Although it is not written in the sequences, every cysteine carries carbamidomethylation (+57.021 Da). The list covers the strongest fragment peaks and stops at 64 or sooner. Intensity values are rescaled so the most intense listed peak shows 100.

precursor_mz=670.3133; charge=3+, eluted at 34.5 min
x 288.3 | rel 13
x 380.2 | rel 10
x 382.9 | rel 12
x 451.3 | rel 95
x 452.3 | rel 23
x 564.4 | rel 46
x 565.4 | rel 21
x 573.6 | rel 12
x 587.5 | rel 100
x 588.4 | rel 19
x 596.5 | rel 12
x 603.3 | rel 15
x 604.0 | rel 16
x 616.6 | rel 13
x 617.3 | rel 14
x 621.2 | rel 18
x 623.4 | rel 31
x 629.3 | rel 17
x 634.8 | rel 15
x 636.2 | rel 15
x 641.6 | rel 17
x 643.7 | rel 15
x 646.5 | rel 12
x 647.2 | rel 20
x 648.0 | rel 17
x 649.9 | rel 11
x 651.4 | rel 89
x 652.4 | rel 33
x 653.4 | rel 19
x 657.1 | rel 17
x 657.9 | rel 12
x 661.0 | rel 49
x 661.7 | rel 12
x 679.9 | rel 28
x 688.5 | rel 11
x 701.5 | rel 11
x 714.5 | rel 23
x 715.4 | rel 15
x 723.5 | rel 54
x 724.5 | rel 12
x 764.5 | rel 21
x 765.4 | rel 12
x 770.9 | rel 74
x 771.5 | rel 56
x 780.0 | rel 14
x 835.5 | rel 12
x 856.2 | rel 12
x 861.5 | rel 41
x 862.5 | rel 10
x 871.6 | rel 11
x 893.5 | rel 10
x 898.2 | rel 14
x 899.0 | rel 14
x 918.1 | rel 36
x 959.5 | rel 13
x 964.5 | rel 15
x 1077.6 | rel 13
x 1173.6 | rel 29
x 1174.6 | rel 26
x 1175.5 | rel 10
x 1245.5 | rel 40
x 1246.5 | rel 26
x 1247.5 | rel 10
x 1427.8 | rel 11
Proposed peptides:
#1 NVNDWNDEEEISIYLR (very strong)
Molecular formula: C87H129N23O32
Matched intensity: 50%
Bonds covered: 8 of 15
Measured neutral mass: 2007.918 Da
Residues whose order the peaks leave open: N1-W5, N6-E9
Peak identities:
| m/z | ion |
|---|---|
| 288.3 | y2 |
| 382.9 | y6^2+ |
| 451.3 | y3 |
| 452.3 | y3 isotope |
| 564.4 | y4 |
| 565.4 | y4 isotope |
| 623.4 | b10^2+ |
| 629.3 | b5 |
| 651.4 | y5 |
| 652.4 | y5 isotope |
| 679.9 | b11^2+ |
| 714.5 | b12-H2O^2+ |
| 723.5 | b12^2+ |
| 764.5 | y6 |
| 765.4 | y6 isotope |
| 770.9 | b13-H2O^2+ |
| 780.0 | b13^2+ |
| 861.5 | b14^2+ |
| 893.5 | y7 |
| 918.1 | b15^2+ |
| 1245.5 | b10 |
| 1246.5 | b10 isotope |

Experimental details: The material is from Eubacterium limosum. Sample conditions: strain: ATCC 8486; material: cells; medium: defined medium with 50 mM proline betaine; treatment: growth substrate proline betaine. The enzyme used for digestion was trypsin. The data come from Orbitrap Fusion. Fragments were measured at unit resolution, so match them within 0.5 m/z.